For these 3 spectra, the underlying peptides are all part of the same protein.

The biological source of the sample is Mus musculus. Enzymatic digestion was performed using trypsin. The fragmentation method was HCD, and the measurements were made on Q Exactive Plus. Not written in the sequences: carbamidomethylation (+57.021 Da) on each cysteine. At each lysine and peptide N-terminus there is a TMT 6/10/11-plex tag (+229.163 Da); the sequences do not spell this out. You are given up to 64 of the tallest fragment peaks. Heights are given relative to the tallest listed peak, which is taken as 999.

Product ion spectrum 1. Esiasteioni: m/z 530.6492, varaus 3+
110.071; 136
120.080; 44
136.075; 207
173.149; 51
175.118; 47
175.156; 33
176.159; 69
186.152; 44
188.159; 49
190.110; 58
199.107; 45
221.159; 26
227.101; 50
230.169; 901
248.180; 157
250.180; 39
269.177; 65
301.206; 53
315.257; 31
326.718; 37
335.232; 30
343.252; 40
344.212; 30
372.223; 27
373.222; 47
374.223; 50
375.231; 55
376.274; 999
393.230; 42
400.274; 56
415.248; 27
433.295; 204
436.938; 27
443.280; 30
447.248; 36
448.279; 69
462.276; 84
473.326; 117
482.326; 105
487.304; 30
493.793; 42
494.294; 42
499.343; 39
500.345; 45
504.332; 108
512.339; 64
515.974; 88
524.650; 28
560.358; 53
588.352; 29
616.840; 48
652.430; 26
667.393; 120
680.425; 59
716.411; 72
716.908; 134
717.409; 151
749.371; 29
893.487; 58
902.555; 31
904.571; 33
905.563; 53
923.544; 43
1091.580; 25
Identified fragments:
376.274	y1
504.332	y2
667.393	y3
893.487	y5
447.248	y5(2+)
1091.580	y7
343.252	b1
250.180	b2(2+)
923.544	b6
462.276	b6(2+)
487.304	y2-NH3
482.326	b2-NH3
680.425	b4-NH3
315.257	a1
524.650	precursor-H2O(3+)
136.075	immonium Y
230.169	cleaved tag
Putative IDs:
1. IRPTPEYQK, probability 0.99

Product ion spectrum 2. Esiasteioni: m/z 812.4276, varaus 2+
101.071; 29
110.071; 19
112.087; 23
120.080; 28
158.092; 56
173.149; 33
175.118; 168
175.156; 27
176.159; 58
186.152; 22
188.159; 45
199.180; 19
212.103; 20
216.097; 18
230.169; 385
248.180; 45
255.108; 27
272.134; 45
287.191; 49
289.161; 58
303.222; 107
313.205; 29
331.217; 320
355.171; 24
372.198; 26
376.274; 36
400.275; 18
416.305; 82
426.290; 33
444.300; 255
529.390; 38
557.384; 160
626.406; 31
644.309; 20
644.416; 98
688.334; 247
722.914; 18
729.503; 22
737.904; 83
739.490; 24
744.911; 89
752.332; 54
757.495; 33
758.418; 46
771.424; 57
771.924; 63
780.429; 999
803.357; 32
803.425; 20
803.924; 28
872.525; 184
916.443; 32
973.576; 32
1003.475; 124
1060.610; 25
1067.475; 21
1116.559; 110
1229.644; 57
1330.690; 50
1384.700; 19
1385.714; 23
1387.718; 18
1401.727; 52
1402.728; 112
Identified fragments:
175.118	y1
289.161	y2
752.332	y6
1067.475	y9
331.217	b1
444.300	b2
557.384	b3
644.416	b4
757.495	b5
872.525	b6
973.576	b7
1060.610	b8
158.092	y1-NH3
272.134	y2-NH3
372.198	y3-CH4SO
688.334	y6-CH4SO
803.357	y7-CH4SO
916.443	y8-CH4SO
1003.475	y9-CH4SO
1116.559	y10-CH4SO
1229.644	y11-CH4SO
426.290	b2-H2O
626.406	b4-H2O
739.490	b5-H2O
303.222	a1
416.305	a2
529.390	a3
729.503	a5
780.429	precursor-CH4SO(2+)
803.425	precursor-H2O(2+)
101.071	immonium Q
112.087	immonium R-NH3
230.169	cleaved tag
803.924	precursor-H2O(2+)+i
Putative IDs:
1. TIISLDTSQM(ox)NR, probability 0.99

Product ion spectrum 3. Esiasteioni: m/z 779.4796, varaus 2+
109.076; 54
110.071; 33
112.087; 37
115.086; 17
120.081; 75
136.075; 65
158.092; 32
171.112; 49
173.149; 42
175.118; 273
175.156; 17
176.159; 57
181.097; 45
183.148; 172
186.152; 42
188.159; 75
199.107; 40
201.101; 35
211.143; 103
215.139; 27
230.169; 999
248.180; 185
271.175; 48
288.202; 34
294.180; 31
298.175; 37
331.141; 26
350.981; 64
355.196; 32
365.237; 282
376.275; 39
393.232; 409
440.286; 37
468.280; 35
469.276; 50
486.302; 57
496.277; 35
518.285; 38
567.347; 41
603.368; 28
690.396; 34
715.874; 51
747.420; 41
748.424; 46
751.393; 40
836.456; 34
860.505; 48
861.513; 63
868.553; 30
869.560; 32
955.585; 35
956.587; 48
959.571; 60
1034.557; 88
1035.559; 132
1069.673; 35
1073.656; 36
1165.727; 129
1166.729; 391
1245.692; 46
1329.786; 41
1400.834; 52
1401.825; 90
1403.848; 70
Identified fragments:
175.118	y1
288.202	y2
486.302	y4
868.553	y8
955.585	y9
1165.727	y11
393.232	b1
603.368	b3
690.396	b4
747.420	b5
860.505	b6
959.571	b7
158.092	y1-NH3
271.175	y2-NH3
469.276	y4-NH3
365.237	a1
298.175	internal-PLS
355.196	internal-PLSG
468.280	internal-PLSGL
567.347	internal-PLSGLV
112.087	immonium R-NH3
136.075	immonium Y
230.169	cleaved tag
869.560	y8+i
Putative IDs:
1. YPLSGLVLPTLR, probability 0.99

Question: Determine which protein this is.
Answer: Alkyldihydroxyacetonephosphate synthase, peroxisomal (Agps, Q8C0I1).

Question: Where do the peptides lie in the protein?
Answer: YPLSGLVLPTLR (105-116), TIISLDTSQMNR (241-252), IRPTPEYQK (368-376).

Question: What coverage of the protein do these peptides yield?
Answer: 33 of the 645 residues, or 5%.